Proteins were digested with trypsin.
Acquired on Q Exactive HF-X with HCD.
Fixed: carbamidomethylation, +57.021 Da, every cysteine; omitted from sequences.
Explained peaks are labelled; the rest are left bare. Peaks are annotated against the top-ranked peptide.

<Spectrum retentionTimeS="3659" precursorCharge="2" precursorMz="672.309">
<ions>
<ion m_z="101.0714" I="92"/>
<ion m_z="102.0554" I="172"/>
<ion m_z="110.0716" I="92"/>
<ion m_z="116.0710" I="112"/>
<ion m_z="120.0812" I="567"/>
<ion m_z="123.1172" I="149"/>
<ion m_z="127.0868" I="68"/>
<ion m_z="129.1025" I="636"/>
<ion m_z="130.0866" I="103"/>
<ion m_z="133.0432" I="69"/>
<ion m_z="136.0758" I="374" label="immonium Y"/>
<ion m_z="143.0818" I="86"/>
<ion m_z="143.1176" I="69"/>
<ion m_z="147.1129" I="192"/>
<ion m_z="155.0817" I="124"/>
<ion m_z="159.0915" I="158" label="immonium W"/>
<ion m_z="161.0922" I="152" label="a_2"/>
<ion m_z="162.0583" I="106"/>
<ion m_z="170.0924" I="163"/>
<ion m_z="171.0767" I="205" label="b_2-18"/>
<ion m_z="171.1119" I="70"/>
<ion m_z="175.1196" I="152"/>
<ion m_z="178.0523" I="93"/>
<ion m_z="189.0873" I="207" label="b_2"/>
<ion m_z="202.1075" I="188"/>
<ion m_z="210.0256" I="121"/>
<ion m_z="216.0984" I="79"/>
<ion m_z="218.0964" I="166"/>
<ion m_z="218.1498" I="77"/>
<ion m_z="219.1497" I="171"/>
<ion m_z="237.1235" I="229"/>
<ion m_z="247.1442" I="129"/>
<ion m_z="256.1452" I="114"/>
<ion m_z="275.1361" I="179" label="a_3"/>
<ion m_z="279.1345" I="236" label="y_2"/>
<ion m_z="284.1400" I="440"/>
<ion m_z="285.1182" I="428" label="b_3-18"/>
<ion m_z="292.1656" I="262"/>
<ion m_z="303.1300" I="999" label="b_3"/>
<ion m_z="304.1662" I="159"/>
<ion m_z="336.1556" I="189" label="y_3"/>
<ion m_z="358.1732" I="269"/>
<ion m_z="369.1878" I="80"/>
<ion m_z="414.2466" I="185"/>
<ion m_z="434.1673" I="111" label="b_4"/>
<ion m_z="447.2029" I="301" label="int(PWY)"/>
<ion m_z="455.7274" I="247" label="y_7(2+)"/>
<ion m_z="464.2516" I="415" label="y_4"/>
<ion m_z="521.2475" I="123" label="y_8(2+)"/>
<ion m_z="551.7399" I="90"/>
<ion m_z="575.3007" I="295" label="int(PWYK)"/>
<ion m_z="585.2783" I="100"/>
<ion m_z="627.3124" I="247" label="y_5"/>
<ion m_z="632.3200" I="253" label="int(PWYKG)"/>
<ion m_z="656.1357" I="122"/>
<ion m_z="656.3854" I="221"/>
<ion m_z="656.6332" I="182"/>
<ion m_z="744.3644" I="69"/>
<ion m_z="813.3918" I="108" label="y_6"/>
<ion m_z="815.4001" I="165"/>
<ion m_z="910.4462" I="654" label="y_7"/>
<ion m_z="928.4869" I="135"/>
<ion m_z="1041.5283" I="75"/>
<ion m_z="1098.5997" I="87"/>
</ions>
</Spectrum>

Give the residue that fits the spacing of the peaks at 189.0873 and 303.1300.
Observed difference: 114.0427. Matching residue: asparagine (N). Residue mass: 114.0429.

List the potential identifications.
STNMPWYKGPY
Assignment confidence: 99%
Also possible: none

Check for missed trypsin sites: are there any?
The count is 1, after K8.

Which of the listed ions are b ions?
b2, b3 and b4.

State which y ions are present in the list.
y2, y3, y4, y5, y6, y7 and y8.

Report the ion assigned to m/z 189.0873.
m/z 189.0873 is identified as b_2, representing the first 2 residues (ST), charge 1+.